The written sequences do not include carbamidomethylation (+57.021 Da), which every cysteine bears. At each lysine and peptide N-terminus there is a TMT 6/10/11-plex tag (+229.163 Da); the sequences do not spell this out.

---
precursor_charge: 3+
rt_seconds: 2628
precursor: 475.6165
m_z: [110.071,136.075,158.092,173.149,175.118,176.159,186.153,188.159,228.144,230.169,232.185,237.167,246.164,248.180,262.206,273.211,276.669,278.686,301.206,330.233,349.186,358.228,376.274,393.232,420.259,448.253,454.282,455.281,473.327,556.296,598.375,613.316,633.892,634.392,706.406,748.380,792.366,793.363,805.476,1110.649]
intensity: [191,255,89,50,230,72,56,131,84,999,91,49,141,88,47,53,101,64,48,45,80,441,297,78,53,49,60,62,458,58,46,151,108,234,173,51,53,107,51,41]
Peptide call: QPPPGVM[+15.9949]PK
Probability: 99%
PTMs: oxidation on M7; Error: +1.0 ppm; Share of listed intensity explained: 50%; Cleavages seen: 6 of 8; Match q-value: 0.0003; Protein match: CCR4-NOT transcription complex subunit 1 (Cnot1, Q6ZQ08); Taxon: Mus musculus; Neutral mass: 1423.828 Da
Fragment assignments:
376.274,y1
473.327,y2
237.167,y2²⁺
358.228,b1
455.281,b2
706.406,b5
805.476,b6
330.233,a1
454.282,precursor-CH4SO³⁺
349.186,internal PPPG
448.253,internal PPPGV
230.169,intact tag

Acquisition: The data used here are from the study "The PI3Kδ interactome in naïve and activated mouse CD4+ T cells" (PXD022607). Organism of origin: Mus musculus. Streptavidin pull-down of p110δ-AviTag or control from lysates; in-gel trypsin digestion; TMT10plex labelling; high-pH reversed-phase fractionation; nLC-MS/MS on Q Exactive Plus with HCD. Sample details: material: CD4+ T cell blasts; extract: streptavidin affinity purification; mixed: p110δ-AviTag vs control pull-down, unstimulated vs TCR-stimulated. The digestion used trypsin. Fragment spectra were generated by HCD and measured on Q Exactive Plus.